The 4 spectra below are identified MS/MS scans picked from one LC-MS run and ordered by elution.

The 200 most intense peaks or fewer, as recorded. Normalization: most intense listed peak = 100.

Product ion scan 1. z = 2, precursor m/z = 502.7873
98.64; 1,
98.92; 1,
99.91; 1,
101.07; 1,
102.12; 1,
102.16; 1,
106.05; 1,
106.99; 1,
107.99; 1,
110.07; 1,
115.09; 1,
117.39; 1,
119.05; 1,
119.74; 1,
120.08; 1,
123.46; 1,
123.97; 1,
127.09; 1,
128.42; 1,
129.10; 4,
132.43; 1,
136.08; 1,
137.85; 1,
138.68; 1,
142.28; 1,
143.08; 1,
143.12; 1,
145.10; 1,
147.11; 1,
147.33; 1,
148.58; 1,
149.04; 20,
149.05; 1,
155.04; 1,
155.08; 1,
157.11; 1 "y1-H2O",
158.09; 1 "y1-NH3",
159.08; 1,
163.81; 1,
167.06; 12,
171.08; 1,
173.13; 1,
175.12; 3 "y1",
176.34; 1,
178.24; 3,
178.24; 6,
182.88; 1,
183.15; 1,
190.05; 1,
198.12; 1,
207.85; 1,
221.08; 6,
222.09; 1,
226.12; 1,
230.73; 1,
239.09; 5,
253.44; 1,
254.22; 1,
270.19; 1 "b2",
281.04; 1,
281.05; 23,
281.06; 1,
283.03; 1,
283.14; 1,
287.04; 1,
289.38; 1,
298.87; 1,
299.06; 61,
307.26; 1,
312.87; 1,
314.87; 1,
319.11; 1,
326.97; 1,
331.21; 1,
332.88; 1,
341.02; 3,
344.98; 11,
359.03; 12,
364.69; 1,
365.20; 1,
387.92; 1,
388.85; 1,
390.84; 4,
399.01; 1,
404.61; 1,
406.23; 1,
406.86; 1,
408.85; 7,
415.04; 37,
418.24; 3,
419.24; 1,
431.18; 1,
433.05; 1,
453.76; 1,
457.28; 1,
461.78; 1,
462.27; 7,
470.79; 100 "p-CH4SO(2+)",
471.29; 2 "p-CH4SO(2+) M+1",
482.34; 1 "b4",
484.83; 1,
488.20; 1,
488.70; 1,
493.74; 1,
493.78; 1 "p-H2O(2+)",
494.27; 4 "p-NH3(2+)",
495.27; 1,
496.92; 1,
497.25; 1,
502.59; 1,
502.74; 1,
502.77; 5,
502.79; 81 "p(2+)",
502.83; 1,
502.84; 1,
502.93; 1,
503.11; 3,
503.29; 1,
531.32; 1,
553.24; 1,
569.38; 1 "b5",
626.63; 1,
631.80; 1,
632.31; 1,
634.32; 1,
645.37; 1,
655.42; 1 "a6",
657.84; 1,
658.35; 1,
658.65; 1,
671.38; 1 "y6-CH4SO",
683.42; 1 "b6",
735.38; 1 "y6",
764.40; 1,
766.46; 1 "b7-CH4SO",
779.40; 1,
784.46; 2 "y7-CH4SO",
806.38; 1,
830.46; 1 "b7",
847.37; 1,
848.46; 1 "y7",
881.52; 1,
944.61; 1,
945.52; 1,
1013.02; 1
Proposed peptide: RIVLSNM[+15.9949]R
ID confidence: 90%
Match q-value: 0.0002; Order taken from the database: V3-L4

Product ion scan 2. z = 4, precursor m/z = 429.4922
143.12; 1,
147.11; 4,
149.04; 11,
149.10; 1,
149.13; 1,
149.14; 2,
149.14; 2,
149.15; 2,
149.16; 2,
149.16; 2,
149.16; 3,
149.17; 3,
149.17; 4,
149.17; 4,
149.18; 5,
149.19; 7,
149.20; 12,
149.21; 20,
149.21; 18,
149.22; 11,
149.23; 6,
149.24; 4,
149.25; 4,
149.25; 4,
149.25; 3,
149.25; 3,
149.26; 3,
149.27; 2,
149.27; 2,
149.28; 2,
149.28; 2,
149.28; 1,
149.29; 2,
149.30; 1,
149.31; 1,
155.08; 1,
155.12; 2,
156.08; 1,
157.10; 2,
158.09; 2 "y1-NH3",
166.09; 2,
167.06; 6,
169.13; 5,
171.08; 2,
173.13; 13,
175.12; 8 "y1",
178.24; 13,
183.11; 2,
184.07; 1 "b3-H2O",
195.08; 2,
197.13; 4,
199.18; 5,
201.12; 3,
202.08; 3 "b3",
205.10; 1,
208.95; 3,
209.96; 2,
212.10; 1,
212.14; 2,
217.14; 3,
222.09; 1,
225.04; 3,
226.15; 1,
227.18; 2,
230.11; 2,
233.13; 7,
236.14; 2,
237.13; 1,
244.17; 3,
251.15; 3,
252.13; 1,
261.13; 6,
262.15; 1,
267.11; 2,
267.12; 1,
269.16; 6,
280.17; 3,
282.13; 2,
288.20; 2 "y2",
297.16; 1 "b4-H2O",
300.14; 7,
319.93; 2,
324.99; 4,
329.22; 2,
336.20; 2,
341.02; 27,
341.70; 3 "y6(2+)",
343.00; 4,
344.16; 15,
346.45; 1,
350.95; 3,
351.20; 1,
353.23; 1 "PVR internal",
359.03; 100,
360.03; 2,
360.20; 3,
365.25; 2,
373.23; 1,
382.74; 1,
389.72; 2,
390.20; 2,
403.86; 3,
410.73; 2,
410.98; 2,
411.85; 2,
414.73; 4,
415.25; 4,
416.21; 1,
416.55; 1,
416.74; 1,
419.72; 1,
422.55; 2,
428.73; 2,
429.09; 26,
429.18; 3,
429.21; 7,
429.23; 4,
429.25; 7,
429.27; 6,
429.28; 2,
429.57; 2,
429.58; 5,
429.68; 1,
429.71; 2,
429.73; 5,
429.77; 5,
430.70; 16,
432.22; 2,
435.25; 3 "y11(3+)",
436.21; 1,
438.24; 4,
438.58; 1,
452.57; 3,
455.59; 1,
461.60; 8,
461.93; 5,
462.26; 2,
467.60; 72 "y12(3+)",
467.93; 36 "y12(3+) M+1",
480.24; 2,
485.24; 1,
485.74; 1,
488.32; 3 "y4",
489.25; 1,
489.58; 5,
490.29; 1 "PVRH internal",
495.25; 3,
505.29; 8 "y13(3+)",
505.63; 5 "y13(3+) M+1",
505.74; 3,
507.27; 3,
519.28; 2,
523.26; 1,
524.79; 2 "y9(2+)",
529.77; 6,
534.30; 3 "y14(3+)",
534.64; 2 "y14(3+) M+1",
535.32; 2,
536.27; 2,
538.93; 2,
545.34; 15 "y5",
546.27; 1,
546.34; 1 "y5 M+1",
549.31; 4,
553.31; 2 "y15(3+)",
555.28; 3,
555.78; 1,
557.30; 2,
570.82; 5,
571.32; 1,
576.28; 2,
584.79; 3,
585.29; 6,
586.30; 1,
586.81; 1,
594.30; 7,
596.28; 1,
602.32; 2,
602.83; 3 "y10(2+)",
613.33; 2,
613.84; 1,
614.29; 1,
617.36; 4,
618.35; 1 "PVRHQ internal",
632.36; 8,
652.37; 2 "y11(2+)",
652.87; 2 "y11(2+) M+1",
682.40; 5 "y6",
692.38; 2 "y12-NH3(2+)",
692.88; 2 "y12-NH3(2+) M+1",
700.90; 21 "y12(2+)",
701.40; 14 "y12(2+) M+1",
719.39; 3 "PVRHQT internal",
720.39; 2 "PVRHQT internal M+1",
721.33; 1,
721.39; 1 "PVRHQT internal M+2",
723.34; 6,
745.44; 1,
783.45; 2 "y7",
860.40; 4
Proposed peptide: GGSLPVRHQTHGSLLR
ID confidence: 99%
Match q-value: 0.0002; Order taken from the database: H8-Q9, S13-L14

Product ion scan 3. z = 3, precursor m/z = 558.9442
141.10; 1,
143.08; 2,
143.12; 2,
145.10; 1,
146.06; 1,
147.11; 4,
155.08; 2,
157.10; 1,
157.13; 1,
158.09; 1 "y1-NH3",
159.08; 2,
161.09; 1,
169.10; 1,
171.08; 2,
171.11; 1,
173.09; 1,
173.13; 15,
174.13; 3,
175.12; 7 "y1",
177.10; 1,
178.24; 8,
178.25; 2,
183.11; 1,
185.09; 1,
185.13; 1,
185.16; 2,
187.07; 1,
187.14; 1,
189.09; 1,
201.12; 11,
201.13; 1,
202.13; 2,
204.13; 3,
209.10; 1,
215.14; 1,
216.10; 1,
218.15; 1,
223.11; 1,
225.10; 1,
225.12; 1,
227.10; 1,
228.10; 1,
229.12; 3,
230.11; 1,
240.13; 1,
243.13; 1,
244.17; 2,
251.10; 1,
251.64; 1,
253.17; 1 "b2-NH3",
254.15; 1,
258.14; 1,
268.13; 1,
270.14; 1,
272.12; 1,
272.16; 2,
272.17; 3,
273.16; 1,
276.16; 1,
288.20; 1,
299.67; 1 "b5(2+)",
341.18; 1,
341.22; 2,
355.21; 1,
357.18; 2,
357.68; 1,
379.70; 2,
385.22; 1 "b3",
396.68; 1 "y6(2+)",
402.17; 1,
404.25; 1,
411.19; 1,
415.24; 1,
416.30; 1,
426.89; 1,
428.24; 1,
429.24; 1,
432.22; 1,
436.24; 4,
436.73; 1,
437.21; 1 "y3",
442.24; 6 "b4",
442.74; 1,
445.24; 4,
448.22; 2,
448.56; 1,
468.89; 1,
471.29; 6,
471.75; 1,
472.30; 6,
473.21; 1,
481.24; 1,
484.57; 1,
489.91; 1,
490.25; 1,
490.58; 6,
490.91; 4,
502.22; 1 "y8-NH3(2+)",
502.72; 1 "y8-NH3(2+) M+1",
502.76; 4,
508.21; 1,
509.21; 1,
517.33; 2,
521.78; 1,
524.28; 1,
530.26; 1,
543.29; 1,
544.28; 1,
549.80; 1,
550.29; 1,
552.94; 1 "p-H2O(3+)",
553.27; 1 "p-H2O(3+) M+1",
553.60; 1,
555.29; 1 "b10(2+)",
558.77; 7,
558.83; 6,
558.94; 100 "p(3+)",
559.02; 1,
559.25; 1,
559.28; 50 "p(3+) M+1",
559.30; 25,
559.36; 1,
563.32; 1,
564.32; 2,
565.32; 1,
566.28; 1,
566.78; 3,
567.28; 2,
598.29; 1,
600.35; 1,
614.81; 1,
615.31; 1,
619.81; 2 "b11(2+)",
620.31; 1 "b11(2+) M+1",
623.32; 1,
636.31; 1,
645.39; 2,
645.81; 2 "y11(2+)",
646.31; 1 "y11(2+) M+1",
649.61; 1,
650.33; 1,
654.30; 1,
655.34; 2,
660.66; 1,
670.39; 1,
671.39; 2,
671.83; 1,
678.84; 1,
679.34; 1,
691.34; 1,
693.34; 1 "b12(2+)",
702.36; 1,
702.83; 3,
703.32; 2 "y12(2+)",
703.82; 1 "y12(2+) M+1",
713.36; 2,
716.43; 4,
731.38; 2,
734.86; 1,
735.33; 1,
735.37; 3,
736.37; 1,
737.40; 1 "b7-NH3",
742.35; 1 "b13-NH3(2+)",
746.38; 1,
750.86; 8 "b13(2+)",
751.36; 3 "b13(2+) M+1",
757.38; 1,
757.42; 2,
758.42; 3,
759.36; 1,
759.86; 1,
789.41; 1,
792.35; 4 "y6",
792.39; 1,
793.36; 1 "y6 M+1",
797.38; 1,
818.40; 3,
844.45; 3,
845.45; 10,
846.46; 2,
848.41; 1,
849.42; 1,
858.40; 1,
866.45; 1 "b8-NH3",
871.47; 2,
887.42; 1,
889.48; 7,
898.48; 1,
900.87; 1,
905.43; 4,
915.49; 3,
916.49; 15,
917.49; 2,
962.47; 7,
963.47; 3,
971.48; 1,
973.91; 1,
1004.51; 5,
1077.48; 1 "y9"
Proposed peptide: LRDGRGVEPEEFDR
ID confidence: 90%
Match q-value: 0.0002; Order taken from the database: L1-R2, G6-E8, P9-E10

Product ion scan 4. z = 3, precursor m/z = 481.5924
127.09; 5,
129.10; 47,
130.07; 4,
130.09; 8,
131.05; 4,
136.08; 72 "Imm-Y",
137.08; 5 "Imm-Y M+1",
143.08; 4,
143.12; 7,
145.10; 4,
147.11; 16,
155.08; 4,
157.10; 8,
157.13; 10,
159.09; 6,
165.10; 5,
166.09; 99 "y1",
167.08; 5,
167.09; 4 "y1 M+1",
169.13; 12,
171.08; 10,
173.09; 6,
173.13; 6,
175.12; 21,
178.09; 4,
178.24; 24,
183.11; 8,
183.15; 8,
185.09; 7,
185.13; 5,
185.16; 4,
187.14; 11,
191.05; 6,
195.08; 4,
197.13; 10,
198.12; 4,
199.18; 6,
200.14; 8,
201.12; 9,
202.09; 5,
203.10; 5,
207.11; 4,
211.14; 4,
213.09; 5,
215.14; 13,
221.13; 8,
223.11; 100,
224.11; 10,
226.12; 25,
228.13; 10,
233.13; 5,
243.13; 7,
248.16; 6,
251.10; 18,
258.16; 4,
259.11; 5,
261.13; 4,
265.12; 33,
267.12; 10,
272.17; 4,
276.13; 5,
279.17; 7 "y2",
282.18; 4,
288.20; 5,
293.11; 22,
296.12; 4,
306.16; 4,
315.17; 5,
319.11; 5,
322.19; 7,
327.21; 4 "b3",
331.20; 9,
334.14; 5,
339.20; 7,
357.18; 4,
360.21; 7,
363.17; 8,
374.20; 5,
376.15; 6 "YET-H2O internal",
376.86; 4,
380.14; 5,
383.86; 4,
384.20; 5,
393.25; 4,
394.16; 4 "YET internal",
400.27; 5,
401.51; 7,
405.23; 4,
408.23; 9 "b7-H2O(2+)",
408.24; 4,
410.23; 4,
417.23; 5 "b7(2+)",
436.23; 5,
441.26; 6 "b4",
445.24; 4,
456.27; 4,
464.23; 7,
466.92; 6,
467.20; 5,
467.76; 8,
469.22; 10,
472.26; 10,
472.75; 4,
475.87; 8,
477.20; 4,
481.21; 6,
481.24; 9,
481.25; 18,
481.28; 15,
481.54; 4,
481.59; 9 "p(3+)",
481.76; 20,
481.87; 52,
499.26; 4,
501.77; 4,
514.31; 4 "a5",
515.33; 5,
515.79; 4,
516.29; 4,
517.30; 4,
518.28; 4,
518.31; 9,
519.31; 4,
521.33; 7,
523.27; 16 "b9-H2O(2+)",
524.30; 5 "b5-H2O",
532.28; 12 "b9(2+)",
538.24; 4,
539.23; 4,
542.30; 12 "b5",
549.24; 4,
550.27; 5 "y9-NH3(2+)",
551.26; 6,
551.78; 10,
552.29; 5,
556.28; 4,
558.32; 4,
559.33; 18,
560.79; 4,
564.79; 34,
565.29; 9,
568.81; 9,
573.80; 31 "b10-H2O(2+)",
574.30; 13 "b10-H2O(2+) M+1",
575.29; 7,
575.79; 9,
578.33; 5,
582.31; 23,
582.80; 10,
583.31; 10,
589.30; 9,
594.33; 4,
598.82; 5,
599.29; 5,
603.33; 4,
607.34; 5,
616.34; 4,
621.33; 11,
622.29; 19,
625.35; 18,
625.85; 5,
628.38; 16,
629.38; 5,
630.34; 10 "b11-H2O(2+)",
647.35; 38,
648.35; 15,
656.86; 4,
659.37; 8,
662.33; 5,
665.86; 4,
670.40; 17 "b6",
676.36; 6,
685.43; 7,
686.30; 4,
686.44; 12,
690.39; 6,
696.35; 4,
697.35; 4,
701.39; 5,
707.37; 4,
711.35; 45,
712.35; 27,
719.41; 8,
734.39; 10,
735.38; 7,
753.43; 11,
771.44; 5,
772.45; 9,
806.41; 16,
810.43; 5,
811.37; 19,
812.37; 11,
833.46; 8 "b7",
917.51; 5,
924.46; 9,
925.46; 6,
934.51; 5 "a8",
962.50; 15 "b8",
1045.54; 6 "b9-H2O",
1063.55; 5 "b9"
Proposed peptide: RGINTKYETTIF
ID confidence: 99%
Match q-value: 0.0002; Order taken from the database: R1-I3
Likely co-fragmented peptide: GVALADFNR [z=2] - 157.10 b2; 175.12 y1; 228.13 b3; 436.23 y3; 551.26 y4; 622.29 y5; 735.38 y6; 806.41 y7

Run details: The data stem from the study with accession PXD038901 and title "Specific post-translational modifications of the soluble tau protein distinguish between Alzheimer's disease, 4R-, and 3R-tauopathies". Derived from Homo sapiens. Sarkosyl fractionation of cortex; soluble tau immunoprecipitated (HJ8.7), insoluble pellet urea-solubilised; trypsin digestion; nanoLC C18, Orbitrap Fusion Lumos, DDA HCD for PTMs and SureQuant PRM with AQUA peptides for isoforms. Recorded for this sample: material: post mortem brain cortex. The protein sample was treated with trypsin for digestion. MS/MS on Orbitrap Fusion Lumos, fragmentation by HCD.